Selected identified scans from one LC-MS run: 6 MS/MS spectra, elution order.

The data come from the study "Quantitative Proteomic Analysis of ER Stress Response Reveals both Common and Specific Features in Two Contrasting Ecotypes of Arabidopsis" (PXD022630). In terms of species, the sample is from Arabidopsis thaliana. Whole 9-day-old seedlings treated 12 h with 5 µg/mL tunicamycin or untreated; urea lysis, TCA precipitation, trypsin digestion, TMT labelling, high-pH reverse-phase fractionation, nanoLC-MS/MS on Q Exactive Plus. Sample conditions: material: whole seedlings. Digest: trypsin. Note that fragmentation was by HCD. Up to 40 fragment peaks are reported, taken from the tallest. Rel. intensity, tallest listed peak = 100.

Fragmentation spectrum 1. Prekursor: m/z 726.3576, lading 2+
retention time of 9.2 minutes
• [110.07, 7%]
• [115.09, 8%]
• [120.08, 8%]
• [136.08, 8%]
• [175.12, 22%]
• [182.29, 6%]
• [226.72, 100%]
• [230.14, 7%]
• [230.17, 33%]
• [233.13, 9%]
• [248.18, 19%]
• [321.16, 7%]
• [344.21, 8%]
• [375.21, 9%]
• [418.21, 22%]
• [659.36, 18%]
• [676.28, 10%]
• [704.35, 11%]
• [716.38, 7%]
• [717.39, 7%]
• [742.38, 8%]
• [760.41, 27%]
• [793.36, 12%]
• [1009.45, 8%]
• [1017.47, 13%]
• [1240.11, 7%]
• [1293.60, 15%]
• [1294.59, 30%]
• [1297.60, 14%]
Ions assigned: 230.17 = whole tag, 760.41 = b(6), 418.21 = y(3)-NH3, 175.12 = y(1), 659.36 = b(5), 1017.47 = b(8), 793.36 = y(6), 1009.45 = y(8), 742.38 = b(6)-H2O, 344.21 = b(2), 136.08 = imm Y, 321.16 = y(2)-NH3
Top candidate: [+229.1629]-GGVSETPC[+57.0215]PYR
Match probability: 99%
Next best: none
Modified residues: a TMT 6/10/11-plex tag on the N-terminus and carbamidomethylation on C8
Precursor mass error: -4.9 ppm
Cleavages seen: 6 of 10

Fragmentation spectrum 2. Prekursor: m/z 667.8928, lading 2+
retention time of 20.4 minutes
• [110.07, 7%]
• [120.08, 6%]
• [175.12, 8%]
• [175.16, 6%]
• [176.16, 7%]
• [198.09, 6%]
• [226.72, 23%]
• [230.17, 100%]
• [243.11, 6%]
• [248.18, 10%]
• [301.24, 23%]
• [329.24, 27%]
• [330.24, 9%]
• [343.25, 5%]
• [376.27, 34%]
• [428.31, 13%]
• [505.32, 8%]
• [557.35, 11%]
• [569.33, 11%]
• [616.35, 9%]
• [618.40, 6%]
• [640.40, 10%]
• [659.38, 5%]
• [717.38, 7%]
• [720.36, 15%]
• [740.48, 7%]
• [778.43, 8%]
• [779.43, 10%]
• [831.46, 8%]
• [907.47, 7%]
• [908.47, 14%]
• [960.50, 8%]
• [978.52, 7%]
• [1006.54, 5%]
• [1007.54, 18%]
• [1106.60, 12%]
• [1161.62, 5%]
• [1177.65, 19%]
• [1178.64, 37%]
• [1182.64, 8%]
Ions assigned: 230.17 = whole tag, 376.27 = y(1), 329.24 = b(1), 301.24 = a(1), 428.31 = b(2), 557.35 = b(3), 330.24 = b(1) iso1, 505.32 = y(2), 778.43 = y(4), 717.38 = b(4), 907.47 = y(5), 618.40 = y(3), 659.38 = precursor-NH3^2, 1006.54 = y(6)
Top candidate: [+229.1629]-VVEC[+57.0215]LEK[+229.1629]
Match probability: 90%
Next best: none
Modified residues: a TMT 6/10/11-plex tag on the N-terminus, carbamidomethylation on C4 and a TMT 6/10/11-plex tag on K7
Precursor mass error: +2.2 ppm
Cleavages seen: 6 of 6

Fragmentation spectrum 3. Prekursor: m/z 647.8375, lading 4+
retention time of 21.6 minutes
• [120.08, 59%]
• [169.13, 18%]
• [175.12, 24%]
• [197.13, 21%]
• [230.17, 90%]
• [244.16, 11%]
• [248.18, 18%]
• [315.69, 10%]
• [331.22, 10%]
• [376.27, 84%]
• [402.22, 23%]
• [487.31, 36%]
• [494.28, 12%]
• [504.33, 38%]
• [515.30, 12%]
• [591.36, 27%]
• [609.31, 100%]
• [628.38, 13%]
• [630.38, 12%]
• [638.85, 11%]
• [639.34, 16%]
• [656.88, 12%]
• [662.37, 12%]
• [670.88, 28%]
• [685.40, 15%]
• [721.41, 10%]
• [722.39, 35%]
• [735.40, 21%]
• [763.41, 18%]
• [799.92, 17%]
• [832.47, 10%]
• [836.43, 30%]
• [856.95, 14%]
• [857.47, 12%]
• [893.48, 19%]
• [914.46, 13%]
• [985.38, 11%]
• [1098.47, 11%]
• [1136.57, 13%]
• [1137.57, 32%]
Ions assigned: 609.31 = b(3), 230.17 = whole tag, 376.27 = y(1), 120.08 = imm F, 504.33 = y(2), 487.31 = y(2)-NH3, 722.39 = b(4), 836.43 = b(5), 670.88 = b(7)^2, 591.36 = y(3), 735.40 = b(8)^2, 763.41 = internal-FK[+229.1629]EE, 799.92 = b(9)^2, 856.95 = b(10)^2, 662.37 = b(7)-NH3^2, 630.38 = y(4)-H2O, 494.28 = b(2), 244.16 = y(2)-NH3^2, 315.69 = y(4)-H2O^2, 331.22 = b(1)
Top candidate: [+229.1629]-TYDLNFK[+229.1629]EENNNGSQK[+229.1629]
Match probability: 90%
Next best: none
Modified residues: a TMT 6/10/11-plex tag on the N-terminus, a TMT 6/10/11-plex tag on K7 and a TMT 6/10/11-plex tag on K16
Precursor mass error: -10.7 ppm
Cleavages seen: 12 of 15
Probably co-isolated: [+229.1629]-GDLIGFSSNR/2 at m/z 647.85, with 175.12 = y(1), 402.22 = b(2), 515.30 = b(3), 628.38 = b(4), 685.40 = b(5), 832.47 = b(6), 893.48 = y(8)

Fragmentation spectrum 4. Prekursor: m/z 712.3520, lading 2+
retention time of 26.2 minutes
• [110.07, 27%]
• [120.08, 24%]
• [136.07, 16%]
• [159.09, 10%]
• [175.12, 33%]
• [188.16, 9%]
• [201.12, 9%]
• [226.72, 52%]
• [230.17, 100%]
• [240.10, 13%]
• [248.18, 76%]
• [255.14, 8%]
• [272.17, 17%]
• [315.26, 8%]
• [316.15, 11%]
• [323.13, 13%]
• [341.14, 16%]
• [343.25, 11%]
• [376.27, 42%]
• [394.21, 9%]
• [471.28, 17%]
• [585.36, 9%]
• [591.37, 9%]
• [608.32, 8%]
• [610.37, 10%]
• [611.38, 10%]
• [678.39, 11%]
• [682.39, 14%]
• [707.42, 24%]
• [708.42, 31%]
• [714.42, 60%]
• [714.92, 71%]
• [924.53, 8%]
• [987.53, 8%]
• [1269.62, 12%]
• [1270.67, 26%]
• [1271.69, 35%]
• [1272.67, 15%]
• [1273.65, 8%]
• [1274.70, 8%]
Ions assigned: 230.17 = whole tag, 175.12 = y(1), 120.08 = imm F, 272.17 = y(2), 159.09 = imm W, 255.14 = y(2)-NH3
Top candidate: [+229.1629]-NWMTFNEPR
Match probability: 90%
Next best: none
Modified residues: a TMT 6/10/11-plex tag on the N-terminus
Precursor mass error: -1.6 ppm
Cleavages seen: 2 of 8

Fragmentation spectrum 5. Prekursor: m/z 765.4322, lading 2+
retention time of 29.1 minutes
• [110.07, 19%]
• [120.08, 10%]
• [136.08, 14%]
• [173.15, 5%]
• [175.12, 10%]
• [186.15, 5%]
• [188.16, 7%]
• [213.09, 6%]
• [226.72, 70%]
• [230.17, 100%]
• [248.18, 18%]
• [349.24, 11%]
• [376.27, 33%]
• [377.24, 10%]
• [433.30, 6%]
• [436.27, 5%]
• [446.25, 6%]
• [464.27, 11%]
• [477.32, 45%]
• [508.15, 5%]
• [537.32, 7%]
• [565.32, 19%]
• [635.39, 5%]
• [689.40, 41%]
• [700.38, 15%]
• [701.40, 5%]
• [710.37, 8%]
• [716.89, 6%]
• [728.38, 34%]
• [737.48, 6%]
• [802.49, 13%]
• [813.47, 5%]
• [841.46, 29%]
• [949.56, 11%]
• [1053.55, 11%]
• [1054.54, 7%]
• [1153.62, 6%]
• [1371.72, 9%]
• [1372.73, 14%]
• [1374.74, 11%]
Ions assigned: 230.17 = whole tag, 477.32 = y(2), 689.40 = y(4), 728.38 = b(4), 376.27 = y(1), 841.46 = b(5), 565.32 = b(3), 700.38 = a(4), 136.08 = imm Y, 802.49 = y(5), 464.27 = b(2), 349.24 = a(1), 1053.55 = b(7), 377.24 = b(1), 120.08 = imm F, 710.37 = b(4)-H2O, 1054.54 = b(7) iso1, 537.32 = a(3), 1153.62 = y(8), 213.09 = internal-PD, 436.27 = a(2), 813.47 = a(5)
Top candidate: [+229.1629]-FSTYLPDTK[+229.1629]
Match probability: 99%
Next best: none
Modified residues: a TMT 6/10/11-plex tag on the N-terminus and a TMT 6/10/11-plex tag on K9
Precursor mass error: -2.9 ppm
Cleavages seen: 7 of 8

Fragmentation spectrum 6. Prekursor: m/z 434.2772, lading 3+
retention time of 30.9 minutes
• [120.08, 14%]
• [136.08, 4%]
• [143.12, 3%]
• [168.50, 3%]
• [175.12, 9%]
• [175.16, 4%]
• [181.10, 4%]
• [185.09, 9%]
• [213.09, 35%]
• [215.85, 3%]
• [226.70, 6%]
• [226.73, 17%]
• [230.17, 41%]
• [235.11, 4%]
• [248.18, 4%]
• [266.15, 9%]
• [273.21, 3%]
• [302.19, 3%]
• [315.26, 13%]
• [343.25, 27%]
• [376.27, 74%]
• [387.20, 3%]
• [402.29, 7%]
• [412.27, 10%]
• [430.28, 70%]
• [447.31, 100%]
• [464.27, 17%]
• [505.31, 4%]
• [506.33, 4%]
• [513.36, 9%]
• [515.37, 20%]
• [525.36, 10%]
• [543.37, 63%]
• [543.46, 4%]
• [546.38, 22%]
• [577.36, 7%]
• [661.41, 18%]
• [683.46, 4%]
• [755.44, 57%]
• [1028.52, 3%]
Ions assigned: 447.31 = y(2), 376.27 = y(1), 430.28 = b(2), 543.37 = b(3), 755.44 = b(5), 230.17 = whole tag, 213.09 = internal-PD, 343.25 = b(1), 546.38 = y(3), 515.37 = a(3), 661.41 = y(4), 315.26 = a(1), 525.36 = b(3)-H2O, 412.27 = b(2)-H2O, 185.09 = internal-PD-CO, 402.29 = a(2)
Top candidate: [+229.1629]-ISLPDVAK[+229.1629]
Match probability: 99%
Next best: none
Modified residues: a TMT 6/10/11-plex tag on the N-terminus and a TMT 6/10/11-plex tag on K8
Precursor mass error: -5.4 ppm
Cleavages seen: 7 of 7